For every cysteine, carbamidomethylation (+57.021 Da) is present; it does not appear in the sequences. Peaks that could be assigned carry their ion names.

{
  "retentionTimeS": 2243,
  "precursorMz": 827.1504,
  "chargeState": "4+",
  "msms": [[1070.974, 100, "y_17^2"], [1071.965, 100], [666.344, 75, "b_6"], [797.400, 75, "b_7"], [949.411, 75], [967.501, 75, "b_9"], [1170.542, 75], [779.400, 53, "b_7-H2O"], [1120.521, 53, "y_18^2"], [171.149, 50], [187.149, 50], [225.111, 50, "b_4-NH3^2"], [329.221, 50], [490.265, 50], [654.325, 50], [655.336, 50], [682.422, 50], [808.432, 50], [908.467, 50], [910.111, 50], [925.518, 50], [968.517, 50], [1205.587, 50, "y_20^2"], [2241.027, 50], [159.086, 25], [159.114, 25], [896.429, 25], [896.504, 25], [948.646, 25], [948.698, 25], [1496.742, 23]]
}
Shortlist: {"HNTLLSMVAVVEDLDFMEKNDHLTYNEK": "uncertain"}
Neutral mass: 3304.572 Da

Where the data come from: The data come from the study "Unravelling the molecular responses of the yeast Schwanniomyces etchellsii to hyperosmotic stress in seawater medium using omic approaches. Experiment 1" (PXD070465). Experimental condition: organism: Schwanniomyces etchellsii; strain: CECT 11406; material: yeast cells. For digestion, trypsin was used. Data were collected on TripleTOF 6600+.